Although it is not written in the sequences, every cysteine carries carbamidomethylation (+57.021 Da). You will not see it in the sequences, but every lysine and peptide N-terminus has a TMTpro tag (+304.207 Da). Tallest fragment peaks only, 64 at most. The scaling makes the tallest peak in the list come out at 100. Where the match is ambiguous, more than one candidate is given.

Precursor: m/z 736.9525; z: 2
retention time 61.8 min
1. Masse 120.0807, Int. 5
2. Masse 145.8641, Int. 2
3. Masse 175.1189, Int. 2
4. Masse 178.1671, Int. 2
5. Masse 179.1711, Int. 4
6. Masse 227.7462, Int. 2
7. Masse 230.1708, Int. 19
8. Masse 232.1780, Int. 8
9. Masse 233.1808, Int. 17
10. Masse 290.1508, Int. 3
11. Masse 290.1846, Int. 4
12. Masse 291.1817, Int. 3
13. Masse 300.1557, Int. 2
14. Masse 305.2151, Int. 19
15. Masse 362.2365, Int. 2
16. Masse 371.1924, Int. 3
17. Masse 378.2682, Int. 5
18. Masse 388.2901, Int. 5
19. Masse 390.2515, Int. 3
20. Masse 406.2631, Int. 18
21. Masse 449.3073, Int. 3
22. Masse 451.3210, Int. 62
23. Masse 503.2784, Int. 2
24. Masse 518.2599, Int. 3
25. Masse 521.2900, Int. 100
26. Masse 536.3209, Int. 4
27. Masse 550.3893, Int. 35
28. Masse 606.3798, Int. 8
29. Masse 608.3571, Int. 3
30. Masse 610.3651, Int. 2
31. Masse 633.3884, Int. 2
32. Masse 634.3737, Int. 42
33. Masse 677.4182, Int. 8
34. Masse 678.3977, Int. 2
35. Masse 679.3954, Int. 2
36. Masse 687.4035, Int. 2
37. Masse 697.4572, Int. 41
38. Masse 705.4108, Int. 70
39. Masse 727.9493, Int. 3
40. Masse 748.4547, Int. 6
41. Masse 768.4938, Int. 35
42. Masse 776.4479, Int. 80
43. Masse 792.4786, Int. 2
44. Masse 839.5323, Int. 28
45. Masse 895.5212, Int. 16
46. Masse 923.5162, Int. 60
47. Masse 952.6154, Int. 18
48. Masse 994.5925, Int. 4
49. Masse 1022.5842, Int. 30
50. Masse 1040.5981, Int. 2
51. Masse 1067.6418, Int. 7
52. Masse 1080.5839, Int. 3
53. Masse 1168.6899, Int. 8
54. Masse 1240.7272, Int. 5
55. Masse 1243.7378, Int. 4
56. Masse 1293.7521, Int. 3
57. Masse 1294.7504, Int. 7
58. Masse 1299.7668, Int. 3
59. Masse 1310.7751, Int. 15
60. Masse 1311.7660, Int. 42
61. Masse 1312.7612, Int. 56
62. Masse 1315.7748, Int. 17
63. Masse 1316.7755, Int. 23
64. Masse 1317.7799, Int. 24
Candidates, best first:
  TDIAAFVK, firm, 99%
Modifications: only the fixed ones; Mass error: +0.6 ppm; Explained intensity: 70%; Backbone bonds with an ion: 7 of 7; Source protein: Dual specificity mitogen-activated protein kinase kinase 3 (MAP2K3, P46734); Location: 333-340; Taxon: Homo sapiens; Precursor neutral mass: 1471.890 Da; Order not shown by the fragments: none
Explained peaks: imm. F at 120.08; int(AAF) at 290.15; int(DIA) at 300.16; cleaved tag at 305.22; int(DIAA) at 371.19; a1 at 378.27; b1 at 406.26; y1 at 451.32; b2-H2O at 503.28; b2 at 521.29; y2 at 550.39; a3 at 606.38; b3 at 634.37; a4 at 677.42; b4-H2O at 687.40; y3 at 697.46; b4 at 705.41; precursor-H2O^2 at 727.95; a5 at 748.45; y4 at 768.49; b5 at 776.45; y5 at 839.53; a6 at 895.52; b6 at 923.52; y6 at 952.62; a7 at 994.59; b7 at 1022.58; y7 at 1067.64

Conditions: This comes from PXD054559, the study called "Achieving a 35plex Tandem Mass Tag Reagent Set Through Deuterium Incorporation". Sample species: Homo sapiens. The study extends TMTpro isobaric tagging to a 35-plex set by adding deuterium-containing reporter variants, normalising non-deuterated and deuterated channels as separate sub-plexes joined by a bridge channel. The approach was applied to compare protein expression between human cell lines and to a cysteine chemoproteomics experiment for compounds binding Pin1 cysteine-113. Sample conditions: material: cells. Proteins were cut into peptides with trypsin. Ion dissociation was performed by HCD.